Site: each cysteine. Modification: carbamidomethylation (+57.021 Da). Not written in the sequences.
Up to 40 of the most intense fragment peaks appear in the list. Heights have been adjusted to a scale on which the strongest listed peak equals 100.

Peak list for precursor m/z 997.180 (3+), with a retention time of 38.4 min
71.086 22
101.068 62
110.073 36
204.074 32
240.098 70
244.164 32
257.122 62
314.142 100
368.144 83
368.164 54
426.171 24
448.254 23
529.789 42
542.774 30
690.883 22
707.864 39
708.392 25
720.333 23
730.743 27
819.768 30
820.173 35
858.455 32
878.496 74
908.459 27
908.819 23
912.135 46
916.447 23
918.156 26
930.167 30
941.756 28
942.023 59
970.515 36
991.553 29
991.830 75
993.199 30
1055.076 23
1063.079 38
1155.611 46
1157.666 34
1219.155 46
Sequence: [Gln->pyro-Glu]-QQQGQQGQQLQQVISRIYQTATHLPK 60%; or none of these 40%
Neutral mass: 2988.518 Da
Matched peaks:
* 110.073 = immonium H
* 240.098 = b2
* 244.164 = y2
* 448.254 = y8²⁺
* 529.789 = y9²⁺
* 942.023 = y16²⁺
* 1219.155 = y21²⁺

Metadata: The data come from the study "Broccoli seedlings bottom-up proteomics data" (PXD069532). Taxonomy: Brassica oleracea var. italica. Bottom-up proteomics of broccoli seedlings pre-treated with a biostimulant and then exposed to salt stress. Three replicates per treatment were analysed. Experimental condition: material: seedlings. Digest: trypsin. The mass spectrometer used was 6550 iFunnel Q-TOF LC/MS, with HCD as the fragmentation method.